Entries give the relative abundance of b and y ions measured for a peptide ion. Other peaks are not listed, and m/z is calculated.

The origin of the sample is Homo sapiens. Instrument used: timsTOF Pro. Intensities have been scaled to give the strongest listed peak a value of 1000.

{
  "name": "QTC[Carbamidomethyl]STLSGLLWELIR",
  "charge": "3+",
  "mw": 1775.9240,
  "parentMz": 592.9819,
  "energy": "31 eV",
  "msms": [[1086.631, 659, "y9"], [942.577, 667, "y7"], [835.361, 602, "b8"], [829.493, 783, "y6"], [716.409, 790, "y5"], [691.308, 543, "b6"], [578.224, 703, "b5"], [530.330, 1000, "y4"], [401.287, 522, "y3"]]
}

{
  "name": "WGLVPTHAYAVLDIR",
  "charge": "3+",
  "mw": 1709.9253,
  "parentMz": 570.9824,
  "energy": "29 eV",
  "msms": [[1096.557, 538, "b10"], [1057.579, 664, "y9"], [920.520, 454, "y8"], [849.483, 773, "y7"], [762.930, 908, "y14(2+)"], [712.372, 706, "b13(2+)"], [686.420, 756, "y6"], [677.878, 815, "y12(2+)"], [628.343, 647, "y11(2+)"], [615.382, 1000, "y5"], [579.817, 975, "y10(2+)"], [516.314, 647, "y4"], [357.192, 824, "b3"], [288.203, 891, "y2"]]
}

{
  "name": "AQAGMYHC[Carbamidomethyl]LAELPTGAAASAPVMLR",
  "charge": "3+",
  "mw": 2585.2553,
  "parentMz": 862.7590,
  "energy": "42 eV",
  "msms": [[1354.751, 173, "y14"], [1345.603, 482, "b12"], [1241.667, 227, "y13"], [1232.519, 232, "b11"], [1144.614, 236, "y12"], [1103.476, 173, "b10"], [1043.567, 105, "y11"], [1032.439, 382, "b9"], [986.545, 300, "y10"], [915.508, 636, "y9"], [871.903, 318, "b17(2+)"], [844.471, 236, "y8"], [836.385, 509, "b16(2+)"], [800.866, 577, "b15(2+)"], [773.434, 468, "y7"], [759.324, 245, "b7"], [686.402, 523, "y6"], [621.337, 1000, "y13(2+)"], [616.763, 527, "b11(2+)"], [615.365, 336, "y5"], [459.202, 414, "b5"], [288.203, 614, "y2"]]
}

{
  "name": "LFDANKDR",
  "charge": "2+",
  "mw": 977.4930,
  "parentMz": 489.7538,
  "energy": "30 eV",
  "msms": [[865.416, 432, "y7"], [718.348, 1000, "y6"], [689.362, 61, "b6"], [603.321, 312, "y5"], [561.267, 130, "b5"], [532.284, 196, "y4"], [418.241, 151, "y3"], [376.187, 136, "b3"], [290.146, 92, "y2"]]
}

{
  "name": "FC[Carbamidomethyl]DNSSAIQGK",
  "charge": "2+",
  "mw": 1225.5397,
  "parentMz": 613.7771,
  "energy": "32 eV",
  "msms": [[1079.479, 352, "y10"], [919.448, 467, "y9"], [804.421, 1000, "y8"], [711.240, 593, "b6"], [690.378, 854, "y7"], [624.208, 603, "b5"], [603.346, 533, "y6"], [516.314, 558, "y5"], [445.277, 482, "y4"], [423.133, 412, "b3"], [332.193, 482, "y3"], [308.106, 322, "b2"]]
}

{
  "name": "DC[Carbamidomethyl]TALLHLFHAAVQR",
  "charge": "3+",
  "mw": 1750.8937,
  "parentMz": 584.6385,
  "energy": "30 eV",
  "msms": [[1191.675, 231, "y10"], [1078.590, 365, "y9"], [941.532, 378, "y8"], [828.448, 442, "y7"], [738.925, 827, "y13(2+)"], [688.401, 570, "y12(2+)"], [681.379, 564, "y6"], [652.883, 654, "y11(2+)"], [596.341, 846, "y10(2+)"], [544.320, 519, "y5"], [471.269, 635, "y8(2+)"], [276.065, 1000, "b2"]]
}